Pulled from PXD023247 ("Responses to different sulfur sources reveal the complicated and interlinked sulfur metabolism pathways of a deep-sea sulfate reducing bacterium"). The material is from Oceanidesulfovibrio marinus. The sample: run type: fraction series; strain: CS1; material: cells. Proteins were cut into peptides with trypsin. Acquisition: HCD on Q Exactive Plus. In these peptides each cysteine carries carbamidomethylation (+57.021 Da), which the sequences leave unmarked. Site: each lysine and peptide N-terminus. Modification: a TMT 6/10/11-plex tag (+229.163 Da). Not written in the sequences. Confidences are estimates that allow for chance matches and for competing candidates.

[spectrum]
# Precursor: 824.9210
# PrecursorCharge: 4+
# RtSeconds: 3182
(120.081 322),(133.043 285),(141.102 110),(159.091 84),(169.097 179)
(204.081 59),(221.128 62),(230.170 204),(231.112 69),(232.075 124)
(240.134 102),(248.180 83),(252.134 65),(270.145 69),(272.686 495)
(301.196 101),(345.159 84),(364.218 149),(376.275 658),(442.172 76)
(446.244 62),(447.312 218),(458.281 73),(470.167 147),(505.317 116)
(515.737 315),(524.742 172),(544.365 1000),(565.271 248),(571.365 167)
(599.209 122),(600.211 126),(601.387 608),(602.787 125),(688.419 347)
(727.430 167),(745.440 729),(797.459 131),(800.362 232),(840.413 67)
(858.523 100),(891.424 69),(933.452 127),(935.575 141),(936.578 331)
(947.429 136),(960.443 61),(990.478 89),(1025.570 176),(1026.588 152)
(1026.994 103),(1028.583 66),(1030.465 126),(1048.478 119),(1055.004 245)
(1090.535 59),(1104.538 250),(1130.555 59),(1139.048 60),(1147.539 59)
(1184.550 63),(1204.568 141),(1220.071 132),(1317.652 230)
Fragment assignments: 376.275 = y1 +K, 447.312 = y2 +A, 544.365 = y3 +P, 272.686 = y3^2, 601.387 = y4 +G, 301.196 = y4^2, 688.419 = y5 +S, 745.440 = y6 +G, 858.523 = y7 +L, 446.244 = b2 +TD, 800.362 = b6, 947.429 = b7 +F, 1048.478 = b8 +T, 1147.539 = b9 +V, 1204.568 = b10 +G, 1317.652 = b11 +I, 840.413 = b15^2, 933.452 = b16^2 +W, 1055.004 = b18^2 +WG, 1104.538 = b19^2 +V, 1184.550 = b20^2 +C, 1220.071 = b21^2 +A, 727.430 = y6-H2O, 364.218 = y6-H2O^2, 1030.465 = b8-H2O, 141.102 = internal PA-CO, 169.097 = internal PA, 204.081 = internal CA-CO, 232.075 = internal CA, 345.159 = internal CAL, 120.081 = F immonium, 133.043 = C(cam) immonium, 159.091 = W immonium, 230.170 = tag ion
Best candidate: TDAN(-17.03)GEFTVGIPHAGWWGVCALGSGPAK
Match probability: 70%
Precursor neutral mass: 3295.655 Da